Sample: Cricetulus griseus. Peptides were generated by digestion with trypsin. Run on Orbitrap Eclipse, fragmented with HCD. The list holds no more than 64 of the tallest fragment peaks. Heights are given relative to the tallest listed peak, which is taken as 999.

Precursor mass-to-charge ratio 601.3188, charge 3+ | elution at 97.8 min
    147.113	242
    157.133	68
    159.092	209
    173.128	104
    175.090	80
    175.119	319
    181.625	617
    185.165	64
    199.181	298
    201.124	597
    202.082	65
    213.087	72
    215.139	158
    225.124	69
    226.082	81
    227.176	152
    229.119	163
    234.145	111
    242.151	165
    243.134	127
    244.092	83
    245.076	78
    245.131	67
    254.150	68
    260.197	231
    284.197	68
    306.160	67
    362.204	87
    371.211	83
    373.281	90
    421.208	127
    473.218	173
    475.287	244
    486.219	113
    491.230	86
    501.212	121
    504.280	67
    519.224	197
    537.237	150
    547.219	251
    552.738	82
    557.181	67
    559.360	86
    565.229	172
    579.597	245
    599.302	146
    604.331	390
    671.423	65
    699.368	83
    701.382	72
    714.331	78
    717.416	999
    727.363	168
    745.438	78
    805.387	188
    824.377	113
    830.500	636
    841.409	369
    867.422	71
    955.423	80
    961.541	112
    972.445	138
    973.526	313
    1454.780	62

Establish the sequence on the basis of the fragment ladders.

Precursor neutral mass is 1800.935 Da (m/z 601.3188, charge state 3+).

y series, read from the C-terminus, beginning at water plus a proton (19.018):
y1 147.113: +128.095 = K
y2 234.145: +87.032 = S
y3 362.204: +128.059 = Q
y4 475.287: +113.083 = L/I
y5 604.331: +129.044 = E
y6 717.416: +113.085 = L/I
y7 830.500: +113.084 = L/I
y8 961.541: +131.041 = M
Remainder from the last y ion to MH+: 840.40 = an unresolved gap

b ladder as read from the N-terminus, with a proton (1.007) as the base:
b2 242.151: +241.144 = maybe L/I + Q; order not shown
b4 486.219: +244.068 = maybe D + E; order not shown
b5 599.302: +113.083 = L/I
b6 727.363: +128.061 = Q
b7 841.409: +114.046 = N
b8 972.445: +131.036 = M

The steps fix {241.144}{244.068}LQNMLLELQSK, where a mass stands for residues that they leave open. L = Leu or Ile.

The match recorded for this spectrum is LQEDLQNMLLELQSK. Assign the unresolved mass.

Gap 241.144 -> LQ (241.143)
Gap 244.068 -> ED (244.070)
Calculated mass 1800.929 Da; observed 1800.935 Da.

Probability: 0.99
Ions assigned: y(1) = 147.11, y(2) = 234.15, y(3) = 362.20, y(4) = 475.29, y(5) = 604.33, y(6) = 717.42, y(7) = 830.50, y(8) = 961.54, b(2) = 242.15, b(4) = 486.22, b(5) = 599.30, b(6) = 727.36, b(7) = 841.41, b(8) = 972.45, b(2)-NH3 = 225.12, b(7)-NH3 = 824.38, b(8)-NH3 = 955.42, a(6) = 699.37